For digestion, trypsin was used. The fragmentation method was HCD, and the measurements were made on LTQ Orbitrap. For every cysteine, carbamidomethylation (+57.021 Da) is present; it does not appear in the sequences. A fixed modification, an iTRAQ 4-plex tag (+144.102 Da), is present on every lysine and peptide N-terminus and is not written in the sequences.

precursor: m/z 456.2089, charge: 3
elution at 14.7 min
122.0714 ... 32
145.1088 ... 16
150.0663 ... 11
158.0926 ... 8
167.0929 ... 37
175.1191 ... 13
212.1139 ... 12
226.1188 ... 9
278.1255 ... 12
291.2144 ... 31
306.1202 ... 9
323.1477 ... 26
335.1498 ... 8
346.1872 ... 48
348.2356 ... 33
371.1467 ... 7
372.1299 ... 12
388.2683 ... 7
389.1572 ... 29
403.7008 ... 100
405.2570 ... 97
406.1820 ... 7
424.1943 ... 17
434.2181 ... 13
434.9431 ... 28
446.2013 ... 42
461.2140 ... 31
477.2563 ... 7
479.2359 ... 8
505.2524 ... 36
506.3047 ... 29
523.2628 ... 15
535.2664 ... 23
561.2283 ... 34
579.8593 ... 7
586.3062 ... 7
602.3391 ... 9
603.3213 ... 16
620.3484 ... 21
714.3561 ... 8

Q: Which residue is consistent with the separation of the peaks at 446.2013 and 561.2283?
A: The two peaks differ by 115.0270; this matches aspartate (D), residue mass 115.0269.

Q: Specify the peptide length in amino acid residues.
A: Its length is 10 residues.

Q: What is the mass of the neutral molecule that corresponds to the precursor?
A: 1365.605 Da, i.e. (m/z − 1.00728) × 3.

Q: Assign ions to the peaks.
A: {"175.1191": "y1 +R", "335.1498": "y2 +C", "434.2181": "y3 +V", "535.2664": "y4 +T", "346.1872": "y5 2+ +R", "403.7008": "y6 2+ +D", "461.2140": "y7 2+ +D", "446.2013": "b3 +EGD", "561.2283": "b4 +D", "158.0926": "y1-NH3", "145.1088": "whole tag"}

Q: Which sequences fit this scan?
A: EGDDDRTVCR 0.99

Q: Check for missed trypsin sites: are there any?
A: 1, namely after R6.